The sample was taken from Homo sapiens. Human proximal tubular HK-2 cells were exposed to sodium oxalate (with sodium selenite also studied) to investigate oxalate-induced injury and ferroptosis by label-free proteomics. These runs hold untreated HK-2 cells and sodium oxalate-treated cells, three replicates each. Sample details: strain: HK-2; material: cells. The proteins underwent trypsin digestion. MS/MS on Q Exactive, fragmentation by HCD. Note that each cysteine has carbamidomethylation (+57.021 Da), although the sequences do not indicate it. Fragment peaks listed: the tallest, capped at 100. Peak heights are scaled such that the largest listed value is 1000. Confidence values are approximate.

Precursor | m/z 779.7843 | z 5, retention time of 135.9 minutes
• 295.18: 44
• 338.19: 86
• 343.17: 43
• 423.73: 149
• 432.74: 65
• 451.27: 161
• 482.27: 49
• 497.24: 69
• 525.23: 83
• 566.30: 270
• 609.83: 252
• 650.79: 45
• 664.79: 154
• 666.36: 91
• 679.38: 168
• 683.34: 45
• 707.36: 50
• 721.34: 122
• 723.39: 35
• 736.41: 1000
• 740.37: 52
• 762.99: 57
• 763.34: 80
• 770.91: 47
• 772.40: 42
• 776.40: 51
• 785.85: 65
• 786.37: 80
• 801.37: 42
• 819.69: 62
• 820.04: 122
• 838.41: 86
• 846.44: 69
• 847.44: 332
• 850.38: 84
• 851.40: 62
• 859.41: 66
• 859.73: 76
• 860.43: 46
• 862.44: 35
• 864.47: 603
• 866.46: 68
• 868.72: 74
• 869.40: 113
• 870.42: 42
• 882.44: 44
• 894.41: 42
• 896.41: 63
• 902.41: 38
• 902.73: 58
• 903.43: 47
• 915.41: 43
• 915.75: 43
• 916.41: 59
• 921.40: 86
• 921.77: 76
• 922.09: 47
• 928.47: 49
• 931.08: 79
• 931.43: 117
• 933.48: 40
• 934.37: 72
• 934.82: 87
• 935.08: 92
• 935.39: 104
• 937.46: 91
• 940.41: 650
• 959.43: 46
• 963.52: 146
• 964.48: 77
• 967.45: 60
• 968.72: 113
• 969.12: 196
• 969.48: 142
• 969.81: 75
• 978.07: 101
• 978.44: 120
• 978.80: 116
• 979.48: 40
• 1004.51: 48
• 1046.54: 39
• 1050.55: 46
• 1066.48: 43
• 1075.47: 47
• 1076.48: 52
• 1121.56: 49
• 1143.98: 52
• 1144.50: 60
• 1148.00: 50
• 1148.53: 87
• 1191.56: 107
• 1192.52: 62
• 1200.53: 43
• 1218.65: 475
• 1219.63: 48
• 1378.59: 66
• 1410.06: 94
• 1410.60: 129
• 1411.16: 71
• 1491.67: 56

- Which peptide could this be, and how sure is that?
  - ICNHPYMFQHIEESFSEHLGFTGGIVQGLDLYR: 0.99

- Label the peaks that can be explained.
  - 338.19: y2
- 423.73: y7-18^2
- 432.74: y7^2
- 451.27: y3
- 482.27: y8^2
- 497.24: a4
- 525.23: b4
- 566.30: y4
- 664.79: b10^2
- 679.38: y5
- 721.34: b11^2
- 736.41: y6
- 762.99: b18^3
- 785.85: b12^2
- 819.69: b20^3
- 820.04: b20^3 13C
- 846.44: y7-18
- 847.44: y7-17
- 850.38: b13^2
- 864.47: y7
- 868.72: b21^3
- 902.41: b22^3
- 921.40: b23^3
- 940.41: b24^3
- 963.52: y8
- 967.45: b15^2
- 1046.54: y19-17^2
- 1066.48: b17-18^2
- 1075.47: b17^2
- 1143.98: b18^2
- 1200.53: b19^2